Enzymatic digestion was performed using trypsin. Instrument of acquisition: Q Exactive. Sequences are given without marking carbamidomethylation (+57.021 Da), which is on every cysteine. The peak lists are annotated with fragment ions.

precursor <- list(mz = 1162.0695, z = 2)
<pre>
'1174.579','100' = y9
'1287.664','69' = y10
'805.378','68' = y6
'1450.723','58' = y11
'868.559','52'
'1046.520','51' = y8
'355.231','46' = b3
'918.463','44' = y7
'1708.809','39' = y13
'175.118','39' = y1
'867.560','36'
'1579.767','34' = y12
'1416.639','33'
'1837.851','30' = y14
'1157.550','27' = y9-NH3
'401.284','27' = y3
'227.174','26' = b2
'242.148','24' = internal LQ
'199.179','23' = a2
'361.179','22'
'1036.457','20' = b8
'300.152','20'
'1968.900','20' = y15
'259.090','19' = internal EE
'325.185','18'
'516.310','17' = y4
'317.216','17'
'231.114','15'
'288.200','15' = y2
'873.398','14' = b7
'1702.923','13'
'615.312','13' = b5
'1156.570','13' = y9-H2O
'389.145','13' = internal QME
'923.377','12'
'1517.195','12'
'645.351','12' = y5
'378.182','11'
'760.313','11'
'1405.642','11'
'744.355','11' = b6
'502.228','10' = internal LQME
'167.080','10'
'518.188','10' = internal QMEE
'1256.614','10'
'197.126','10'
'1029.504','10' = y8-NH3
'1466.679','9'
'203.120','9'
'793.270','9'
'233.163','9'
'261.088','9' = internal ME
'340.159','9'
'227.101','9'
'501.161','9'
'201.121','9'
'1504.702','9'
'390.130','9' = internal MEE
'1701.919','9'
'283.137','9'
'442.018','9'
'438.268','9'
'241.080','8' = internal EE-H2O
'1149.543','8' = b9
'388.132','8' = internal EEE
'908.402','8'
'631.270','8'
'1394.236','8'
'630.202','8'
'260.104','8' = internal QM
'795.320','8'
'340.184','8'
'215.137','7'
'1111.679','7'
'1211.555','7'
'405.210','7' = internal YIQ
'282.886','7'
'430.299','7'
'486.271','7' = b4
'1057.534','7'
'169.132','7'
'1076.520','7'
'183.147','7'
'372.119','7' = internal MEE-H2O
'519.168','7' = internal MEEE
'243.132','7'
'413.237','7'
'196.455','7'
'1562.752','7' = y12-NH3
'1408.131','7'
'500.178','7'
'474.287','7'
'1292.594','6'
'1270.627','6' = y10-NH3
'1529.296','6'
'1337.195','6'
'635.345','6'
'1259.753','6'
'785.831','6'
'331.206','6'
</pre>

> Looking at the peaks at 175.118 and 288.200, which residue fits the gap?
Gap: 113.082 | Match: leucine or isoleucine (L/I) | Residue mass: 113.084

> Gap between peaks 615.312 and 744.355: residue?
Observed 129.043, residue mass 129.043, matched to glutamate (E).

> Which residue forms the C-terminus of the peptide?
Arginine, symbol R.

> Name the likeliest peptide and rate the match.
ILQMEEEYIQQICEDIIR
ID confidence: confident, 99%

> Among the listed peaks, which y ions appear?
y1, y2, y3, y4, y5, y6, y7, y8, y9, y10, y11, y12, y13, y14 and y15.

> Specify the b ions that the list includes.
b2, b3, b4, b5, b6, b7, b8 and b9.

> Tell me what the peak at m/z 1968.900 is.
m/z 1968.900 is identified as y15, representing the last 15 residues (MEEEYIQQICEDIIR), charge 1+.